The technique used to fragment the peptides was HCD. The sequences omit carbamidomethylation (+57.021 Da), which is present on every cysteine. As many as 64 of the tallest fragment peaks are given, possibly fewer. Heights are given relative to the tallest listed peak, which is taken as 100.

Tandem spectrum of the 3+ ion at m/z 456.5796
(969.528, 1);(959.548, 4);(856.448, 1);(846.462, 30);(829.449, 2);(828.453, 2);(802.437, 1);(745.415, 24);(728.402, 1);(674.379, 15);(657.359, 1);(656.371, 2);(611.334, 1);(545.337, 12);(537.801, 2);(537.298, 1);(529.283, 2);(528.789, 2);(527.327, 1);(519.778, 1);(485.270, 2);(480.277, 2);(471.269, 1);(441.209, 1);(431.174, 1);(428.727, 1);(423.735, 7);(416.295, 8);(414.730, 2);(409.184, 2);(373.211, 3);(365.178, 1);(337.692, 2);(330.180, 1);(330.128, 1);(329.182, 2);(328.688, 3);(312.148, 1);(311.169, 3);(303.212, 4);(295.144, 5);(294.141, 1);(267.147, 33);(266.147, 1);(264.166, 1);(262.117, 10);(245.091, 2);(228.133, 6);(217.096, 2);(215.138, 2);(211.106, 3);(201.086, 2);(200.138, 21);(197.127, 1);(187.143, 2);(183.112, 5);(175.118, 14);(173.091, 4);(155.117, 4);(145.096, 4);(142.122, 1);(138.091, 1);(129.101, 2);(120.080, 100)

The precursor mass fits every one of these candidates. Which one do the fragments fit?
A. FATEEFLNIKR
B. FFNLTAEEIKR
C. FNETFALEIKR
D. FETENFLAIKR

Answer B: FFNLTAEEIKR.

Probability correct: 99%
What each peak is:
- immonium F, 120.080
- internal TA-CO, 145.096
- internal TA, 173.091
- y1, 175.118
- internal LT-CO, 187.143
- internal LT-H2O, 197.127
- y3-NH3^2, 200.138
- internal AE, 201.086
- internal LT, 215.138
- internal NL, 228.133
- internal FN, 262.117
- y4-H2O^2, 264.166
- a2, 267.147
- b2, 295.144
- y2, 303.212
- y5-H2O^2, 328.688
- y5-NH3^2, 329.182
- internal AEE, 330.128
- y5^2, 337.692
- y6^2, 373.211
- b3, 409.184
- y7-H2O^2, 414.730
- y3, 416.295
- y7^2, 423.735
- internal TAEE, 431.174
- y8-H2O^2, 471.269
- y8^2, 480.277
- y4-H2O, 527.327
- y9-NH3^2, 528.789
- y9^2, 537.298
- y9^2 iso1, 537.801
- y4, 545.337
- y5-H2O, 656.371
- y5-NH3, 657.359
- y5, 674.379
- y6, 745.415
- y7-H2O, 828.453
- y7, 846.462
- y8, 959.548